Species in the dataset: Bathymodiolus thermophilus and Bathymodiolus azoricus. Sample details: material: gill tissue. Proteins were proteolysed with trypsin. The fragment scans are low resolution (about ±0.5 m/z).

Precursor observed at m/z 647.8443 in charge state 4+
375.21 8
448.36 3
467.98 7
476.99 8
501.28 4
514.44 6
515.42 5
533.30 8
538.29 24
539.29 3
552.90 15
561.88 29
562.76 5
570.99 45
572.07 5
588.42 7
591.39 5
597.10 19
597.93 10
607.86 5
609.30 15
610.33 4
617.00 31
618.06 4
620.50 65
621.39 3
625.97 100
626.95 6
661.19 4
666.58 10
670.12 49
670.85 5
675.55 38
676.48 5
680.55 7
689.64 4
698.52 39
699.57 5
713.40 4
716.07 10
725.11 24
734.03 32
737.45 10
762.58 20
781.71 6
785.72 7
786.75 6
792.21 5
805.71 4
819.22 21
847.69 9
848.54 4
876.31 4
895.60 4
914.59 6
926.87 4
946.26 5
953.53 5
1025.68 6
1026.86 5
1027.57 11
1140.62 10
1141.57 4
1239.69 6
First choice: TIIEDNIDILVVGAGLGGTGAAYEAR
Certainty: high
Modifications: none
Elemental formula: C113H186N30O39
Calculated mass: 2587.3493 Da
Error: -0.5 ppm
Intensity explained: 79%
Bond coverage: 14 of 25
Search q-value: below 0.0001
Peak assignments: 375.21 y3 | 538.29 y4 | 609.30 y5 | 737.45 y7 | 448.36 y9 2+ | 476.99 y10 2+ | 533.30 y11 2+ | 561.88 y12 2+ | 597.10 y13 2+ | 625.97 y14 2+ | 675.55 y15 2+ | 914.59 b8 | 1027.57 b9 | 1140.62 b10 | 570.99 b10 2+ | 1239.69 b11 | 620.50 b11 2+ | 670.12 b12 2+ | 698.52 b13 2+ | 734.03 b14 2+ | 762.58 b15 2+ | 819.22 b16 2+ | 847.69 b17 2+ | 591.39 y5-H2O | 617.00 y14-H2O 2+ | 666.58 y15-H2O 2+ | 716.07 y16-H2O 2+ | 725.11 y16 2+ or b14-H2O 2+ | 539.29 y4 isotope | 610.33 y5 isotope | 1141.57 b10 isotope